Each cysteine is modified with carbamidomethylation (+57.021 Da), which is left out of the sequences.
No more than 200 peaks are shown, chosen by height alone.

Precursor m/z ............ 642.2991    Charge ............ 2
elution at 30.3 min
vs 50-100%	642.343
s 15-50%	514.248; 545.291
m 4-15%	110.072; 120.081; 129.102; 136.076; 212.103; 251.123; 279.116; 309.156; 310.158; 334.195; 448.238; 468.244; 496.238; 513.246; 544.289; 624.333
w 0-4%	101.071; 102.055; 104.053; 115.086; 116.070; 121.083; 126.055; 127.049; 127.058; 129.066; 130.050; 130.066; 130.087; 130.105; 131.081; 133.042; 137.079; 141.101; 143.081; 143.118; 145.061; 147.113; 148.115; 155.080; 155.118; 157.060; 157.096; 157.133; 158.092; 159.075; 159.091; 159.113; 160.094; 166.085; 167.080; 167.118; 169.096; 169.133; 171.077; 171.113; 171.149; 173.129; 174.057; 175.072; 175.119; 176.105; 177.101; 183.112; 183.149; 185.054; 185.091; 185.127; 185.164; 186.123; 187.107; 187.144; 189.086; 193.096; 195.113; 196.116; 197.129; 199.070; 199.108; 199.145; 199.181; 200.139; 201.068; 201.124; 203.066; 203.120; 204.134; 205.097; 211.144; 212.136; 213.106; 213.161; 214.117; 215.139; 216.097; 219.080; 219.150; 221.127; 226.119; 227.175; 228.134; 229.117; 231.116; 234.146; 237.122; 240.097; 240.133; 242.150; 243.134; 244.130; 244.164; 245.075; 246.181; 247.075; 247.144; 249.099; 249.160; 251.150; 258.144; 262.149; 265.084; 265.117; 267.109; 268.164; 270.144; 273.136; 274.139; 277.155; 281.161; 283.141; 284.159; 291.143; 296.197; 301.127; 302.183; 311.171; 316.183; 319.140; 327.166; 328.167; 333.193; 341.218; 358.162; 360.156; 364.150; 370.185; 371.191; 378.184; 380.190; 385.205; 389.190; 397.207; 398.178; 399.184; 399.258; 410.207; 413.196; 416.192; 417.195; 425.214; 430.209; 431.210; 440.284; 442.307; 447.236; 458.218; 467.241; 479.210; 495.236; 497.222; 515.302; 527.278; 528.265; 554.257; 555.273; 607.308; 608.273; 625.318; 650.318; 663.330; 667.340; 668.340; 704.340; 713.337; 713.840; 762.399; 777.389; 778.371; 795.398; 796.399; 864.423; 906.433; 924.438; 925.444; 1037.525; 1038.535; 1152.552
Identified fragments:
175.119	y1 +R
262.149	y2 +S
425.214	y3 +Y
554.257	y4 +E
667.340	y5 +L
795.398	y6 +Q
924.438	y7 +E
1037.525	y8 +I
1152.552	y9 +D
247.075	b2 +MD
360.156	b3 +I
158.092	y1-NH3
650.318	y5-NH3
777.389	y6-H2O
778.371	y6-NH3
906.433	y7-H2O
219.080	a2
101.071	imm. Q
102.055	imm. E
104.053	imm. M
136.076	imm. Y
137.079	imm. Y isotope
668.340	y5 isotope
796.399	y6 isotope
925.444	y7 isotope
1038.535	y8 isotope
First choice: MDIEQLEYSR 0.90
Elemental formula: C54H86N14O20S | Calculated monoisotopic mass: 1282.5864 Da | Explained intensity: 9% | Bond coverage: 9 of 9 | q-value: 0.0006 | Residues the ladder does not order: none

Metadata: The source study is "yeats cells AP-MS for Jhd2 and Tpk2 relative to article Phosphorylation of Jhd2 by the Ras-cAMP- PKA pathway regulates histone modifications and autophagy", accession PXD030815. Source species: Saccharomyces cerevisiae. Experimental condition: material: affinity-purified protein complexes from cell lysate; medium: YPD rich medium; time: grown to OD600 1.0; extract: anti-FLAG or IgG bead affinity purification, on-bead trypsin digest. Protease: trypsin. Run on Q Exactive HF, fragmented with HCD.